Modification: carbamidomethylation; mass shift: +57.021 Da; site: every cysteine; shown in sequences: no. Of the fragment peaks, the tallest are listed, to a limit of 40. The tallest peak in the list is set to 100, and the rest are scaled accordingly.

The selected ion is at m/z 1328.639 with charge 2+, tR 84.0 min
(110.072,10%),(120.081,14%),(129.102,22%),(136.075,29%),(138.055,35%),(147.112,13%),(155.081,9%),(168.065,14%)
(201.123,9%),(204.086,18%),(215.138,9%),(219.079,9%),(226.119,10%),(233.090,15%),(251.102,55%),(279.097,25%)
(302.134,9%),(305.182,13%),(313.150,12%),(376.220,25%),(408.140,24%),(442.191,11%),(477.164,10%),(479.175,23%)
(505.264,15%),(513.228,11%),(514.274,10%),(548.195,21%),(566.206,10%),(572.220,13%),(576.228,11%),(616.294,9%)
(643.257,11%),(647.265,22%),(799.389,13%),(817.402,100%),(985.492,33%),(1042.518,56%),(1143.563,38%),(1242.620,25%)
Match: N[Deamidated]YEASVDSLTFSVVTGPAPSQEAGTK
Conf.: 99%
Modified residues: deamidation on N1; Calculated monoisotopic mass: 2655.2552 Da; Matched intensity: 81%; Neutral mass: 2655.263 Da; Stretches of unproven order: N1-Y2, V6-V13, P17-A18, P19-Q21, G24-T25
Interpreted peaks:
y1: 147.112
y3: 305.182
y4: 376.220
y5: 505.264
y8: 817.402
y10: 985.492
y11: 1042.518
y12: 1143.563
y13: 1242.620
b2: 279.097
b3: 408.140
b4: 479.175
b5: 566.206
y1-18: 129.102
y6-17: 616.294
y8-18: 799.389
b5-18: 548.195
b6-18: 647.265
a2: 251.102
GP internal: 155.081
SL internal: 201.123
LT internal: 215.138
GPA internal: 226.119
SVD internal: 302.134
PSQ internal: 313.150
PSQE internal: 442.191
PSQEA internal: 513.228
imm F: 120.081
imm Y: 136.075

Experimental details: The sample was prepared from Homo sapiens. Experimental condition: strain: SW480; material: colon carcinoma cells; treatment: KP1537; extract: cytoplasmic fraction; method: shotgun LC-MS/MS, Q Exactive. Protein cleavage by trypsin. MS/MS fragmentation: HCD.